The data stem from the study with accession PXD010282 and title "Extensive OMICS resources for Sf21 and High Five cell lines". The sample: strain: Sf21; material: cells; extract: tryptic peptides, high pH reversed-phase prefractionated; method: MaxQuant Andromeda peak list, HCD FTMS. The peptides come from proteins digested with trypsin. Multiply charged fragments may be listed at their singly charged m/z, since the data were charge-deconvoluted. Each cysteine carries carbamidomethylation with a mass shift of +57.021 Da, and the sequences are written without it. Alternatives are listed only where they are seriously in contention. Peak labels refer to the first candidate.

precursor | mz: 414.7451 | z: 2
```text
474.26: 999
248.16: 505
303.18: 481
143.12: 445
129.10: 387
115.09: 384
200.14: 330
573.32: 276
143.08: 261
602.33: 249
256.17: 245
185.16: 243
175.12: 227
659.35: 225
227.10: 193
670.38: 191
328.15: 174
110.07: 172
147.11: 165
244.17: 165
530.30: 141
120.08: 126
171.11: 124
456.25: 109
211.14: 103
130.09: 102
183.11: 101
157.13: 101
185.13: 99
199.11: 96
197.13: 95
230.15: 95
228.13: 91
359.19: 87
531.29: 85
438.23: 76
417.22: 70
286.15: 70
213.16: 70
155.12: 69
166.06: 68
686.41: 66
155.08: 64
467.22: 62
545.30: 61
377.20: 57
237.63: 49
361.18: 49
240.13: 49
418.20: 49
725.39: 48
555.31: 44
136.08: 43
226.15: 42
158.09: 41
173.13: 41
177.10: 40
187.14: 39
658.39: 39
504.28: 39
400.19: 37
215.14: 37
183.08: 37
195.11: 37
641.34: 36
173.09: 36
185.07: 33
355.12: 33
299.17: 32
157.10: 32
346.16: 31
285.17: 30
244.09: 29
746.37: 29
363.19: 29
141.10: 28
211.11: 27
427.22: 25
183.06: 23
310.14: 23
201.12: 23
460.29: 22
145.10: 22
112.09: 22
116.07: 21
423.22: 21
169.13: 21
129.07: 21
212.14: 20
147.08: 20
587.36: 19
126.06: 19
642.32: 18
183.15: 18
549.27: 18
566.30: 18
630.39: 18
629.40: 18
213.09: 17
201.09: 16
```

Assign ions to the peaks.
[(147.11, "y1"), (248.16, "y2"), (377.20, "y3"), (474.26, "y4"), (237.63, "y4²⁺"), (573.32, "y5"), (686.41, "y6"), (143.08, "b2"), (256.17, "b3"), (129.10, "y1-H2O"), (130.09, "y1-NH3"), (230.15, "y2-H2O"), (359.19, "y3-H2O"), (456.25, "y4-H2O"), (555.31, "y5-H2O"), (115.09, "a2"), (310.14, "int(PET-H2O)"), (328.15, "int(PET)"), (427.22, "int(VPET)")]

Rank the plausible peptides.
  AALVPETK, secure

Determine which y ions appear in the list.
y1, y2, y3, y4, y5 and y6.

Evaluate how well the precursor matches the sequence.
The m/z should be 414.7449 in theory, so the error is +0.5 ppm.

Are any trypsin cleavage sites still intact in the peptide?
None were missed.